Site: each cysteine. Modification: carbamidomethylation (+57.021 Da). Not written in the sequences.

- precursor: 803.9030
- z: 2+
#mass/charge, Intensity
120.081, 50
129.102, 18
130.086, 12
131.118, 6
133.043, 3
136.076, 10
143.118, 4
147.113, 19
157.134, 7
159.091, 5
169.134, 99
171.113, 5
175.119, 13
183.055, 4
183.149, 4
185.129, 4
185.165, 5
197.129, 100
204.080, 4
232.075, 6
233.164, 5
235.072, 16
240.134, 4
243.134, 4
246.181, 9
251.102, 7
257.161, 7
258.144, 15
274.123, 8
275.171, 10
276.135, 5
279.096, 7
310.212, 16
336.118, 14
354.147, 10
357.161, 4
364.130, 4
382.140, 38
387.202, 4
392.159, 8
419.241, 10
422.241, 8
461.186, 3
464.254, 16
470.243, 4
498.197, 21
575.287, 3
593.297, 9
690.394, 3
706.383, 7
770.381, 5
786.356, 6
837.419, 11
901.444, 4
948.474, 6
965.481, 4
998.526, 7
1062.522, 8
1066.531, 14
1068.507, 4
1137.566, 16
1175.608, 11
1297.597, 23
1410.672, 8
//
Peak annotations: 147.113 (y1), 246.181 (y2), 464.254 (y4), 593.297 (y5), 706.383 (y6), 837.419 (y7), 965.481 (y8), 1066.531 (y9), 1137.566 (y10), 1297.597 (y11), 1410.672 (y12), 197.129 (b2), 310.212 (b3), 470.243 (b4), 770.381 (b7), 129.102 (y1-H2O), 130.086 (y1-NH3), 575.287 (y5-H2O), 169.134 (a2), 204.080 (int(CA-CO)), 232.075 (int(CA)), 243.134 (int(LE)), 274.123 (int(IC)), 133.043 (immonium C(cam))
Peptide candidates:
* PVICATQMLESMVK: 99%
Mods: only the fixed ones; Molecular formula: C68H119N17O21S3; Calculated monoisotopic mass: 1605.7929 Da; Explained intensity: 53%; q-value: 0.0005; Source protein: Pyruvate kinase (LOC118281561, A0A2H1V6Z8); Organism: Spodoptera frugiperda; Residues whose order the peaks leave open: P1-V2, S11-M12

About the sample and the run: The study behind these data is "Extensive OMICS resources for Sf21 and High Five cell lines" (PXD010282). The study covers Spodoptera frugiperda and Trichoplusia ni. The protease here was trypsin. Fragments with a clear isotope pattern were recalculated as singly charged ions.